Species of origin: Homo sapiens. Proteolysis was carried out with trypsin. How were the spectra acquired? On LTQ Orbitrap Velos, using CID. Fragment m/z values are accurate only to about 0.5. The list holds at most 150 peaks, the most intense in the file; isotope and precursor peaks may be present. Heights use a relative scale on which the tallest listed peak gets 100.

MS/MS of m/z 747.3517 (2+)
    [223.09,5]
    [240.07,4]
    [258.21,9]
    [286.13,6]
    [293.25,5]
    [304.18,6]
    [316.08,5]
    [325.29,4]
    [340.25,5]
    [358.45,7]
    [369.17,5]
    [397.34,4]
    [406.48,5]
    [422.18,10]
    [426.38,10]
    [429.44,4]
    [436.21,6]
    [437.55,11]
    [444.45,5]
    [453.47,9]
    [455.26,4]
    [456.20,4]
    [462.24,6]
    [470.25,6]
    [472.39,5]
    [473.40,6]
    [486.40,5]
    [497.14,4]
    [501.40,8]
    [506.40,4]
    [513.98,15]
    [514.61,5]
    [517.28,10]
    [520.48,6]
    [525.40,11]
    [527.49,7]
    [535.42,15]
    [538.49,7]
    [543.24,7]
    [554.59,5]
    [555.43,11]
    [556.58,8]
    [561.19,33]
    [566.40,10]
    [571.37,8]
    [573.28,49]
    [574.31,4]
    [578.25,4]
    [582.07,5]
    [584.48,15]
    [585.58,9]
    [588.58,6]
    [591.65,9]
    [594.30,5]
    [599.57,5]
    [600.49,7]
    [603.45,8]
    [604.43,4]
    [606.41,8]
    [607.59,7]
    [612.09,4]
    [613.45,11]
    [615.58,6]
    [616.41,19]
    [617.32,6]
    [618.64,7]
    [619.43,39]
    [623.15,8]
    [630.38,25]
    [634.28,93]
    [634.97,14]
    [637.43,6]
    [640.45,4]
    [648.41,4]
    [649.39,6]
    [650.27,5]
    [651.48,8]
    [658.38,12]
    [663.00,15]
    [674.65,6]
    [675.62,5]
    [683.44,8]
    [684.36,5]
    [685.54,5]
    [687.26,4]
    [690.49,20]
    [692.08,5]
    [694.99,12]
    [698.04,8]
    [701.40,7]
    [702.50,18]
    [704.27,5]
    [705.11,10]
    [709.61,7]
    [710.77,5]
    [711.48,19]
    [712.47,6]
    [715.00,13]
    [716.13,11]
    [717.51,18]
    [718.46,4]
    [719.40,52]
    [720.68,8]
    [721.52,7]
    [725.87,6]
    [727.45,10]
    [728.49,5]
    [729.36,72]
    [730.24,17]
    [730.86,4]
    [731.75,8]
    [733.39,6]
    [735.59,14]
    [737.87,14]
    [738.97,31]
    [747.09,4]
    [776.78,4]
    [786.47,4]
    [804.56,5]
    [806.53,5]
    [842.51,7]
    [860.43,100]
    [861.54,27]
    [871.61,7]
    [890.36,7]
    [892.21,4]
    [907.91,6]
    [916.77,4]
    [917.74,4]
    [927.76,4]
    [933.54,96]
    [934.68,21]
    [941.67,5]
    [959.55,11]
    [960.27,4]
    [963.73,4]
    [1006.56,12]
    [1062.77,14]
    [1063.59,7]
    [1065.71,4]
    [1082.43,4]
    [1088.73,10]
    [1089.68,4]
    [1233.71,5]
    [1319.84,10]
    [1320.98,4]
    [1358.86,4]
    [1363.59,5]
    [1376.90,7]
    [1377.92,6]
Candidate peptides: {"LYEEVLGEEQEGV": "confident"}
Modified residues: none
Molecular formula: C65H100N14O26
Error: -3.0 ppm
Explained intensity: 31%
Protein match: Melanoma-associated antigen 9 (MAGEA9, P43362)
Peptide ends: one end was not made by the enzyme
Residues the ladder does not order: L1-E3, L6-G7, E9-Q10, G12-V13
Annotation: y3 (304.18) | b4-H2O (517.28) | b4 (535.42) | y5 (561.19) | a5 (606.41) | b5-H2O (616.41) | b5-H2O+i (617.32) | b5 (634.28) | y6 (690.49) | b7-H2O (786.47) | b7 (804.56) | y8-H2O (842.51) | y8 (860.43) | y8+i (861.54) | b8 (933.54) | b8+i (934.68) | y9 (959.55) | y10 (1088.73) | y10+i (1089.68) | b11 (1319.84) | b11+i (1320.98)